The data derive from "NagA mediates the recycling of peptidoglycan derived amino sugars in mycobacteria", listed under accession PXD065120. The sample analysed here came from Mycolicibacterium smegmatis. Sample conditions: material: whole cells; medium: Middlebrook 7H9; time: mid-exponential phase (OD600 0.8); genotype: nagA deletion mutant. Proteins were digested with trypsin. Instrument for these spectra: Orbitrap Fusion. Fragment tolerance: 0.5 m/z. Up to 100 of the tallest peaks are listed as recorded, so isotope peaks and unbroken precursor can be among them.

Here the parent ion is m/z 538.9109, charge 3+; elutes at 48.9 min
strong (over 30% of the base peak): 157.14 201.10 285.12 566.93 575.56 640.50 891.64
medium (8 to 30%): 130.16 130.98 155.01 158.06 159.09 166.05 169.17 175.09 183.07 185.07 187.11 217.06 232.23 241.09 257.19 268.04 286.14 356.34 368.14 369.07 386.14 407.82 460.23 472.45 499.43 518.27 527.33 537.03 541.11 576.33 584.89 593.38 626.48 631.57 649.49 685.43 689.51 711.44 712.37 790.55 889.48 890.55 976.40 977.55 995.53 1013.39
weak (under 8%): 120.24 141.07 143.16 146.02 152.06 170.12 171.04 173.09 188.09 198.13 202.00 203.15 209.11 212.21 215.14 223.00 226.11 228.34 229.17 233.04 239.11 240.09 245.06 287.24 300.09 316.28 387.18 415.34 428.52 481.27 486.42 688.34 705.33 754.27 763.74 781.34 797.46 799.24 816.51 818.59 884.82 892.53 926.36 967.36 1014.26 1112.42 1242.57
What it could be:
* FHTLWSGDHSEVEA | 0.99
Mods: none; Chemical formula: C72H99N19O24; Bonds covered: 8 of 13; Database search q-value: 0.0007; Protein: 6-phosphogluconate dehydrogenase, decarboxylating (gnd, A0QYE7); Organism: Mycolicibacterium smegmatis; Measured neutral mass: 1613.711 Da
Ion assignments: 143.16 is b2(2+), 159.09 is immonium W, 201.10 is y2-18, 257.19 is a2, 285.12 is b2, 300.09 is y3-18, 368.14 is b3-18, 386.14 is b3, 387.18 is b3 iso1, 415.34 is b7(2+), 481.27 is b4-18, 499.43 is b4, 541.11 is b9(2+), 584.89 is b10(2+), 640.50 is b11-18(2+), 649.49 is b11(2+), 685.43 is b5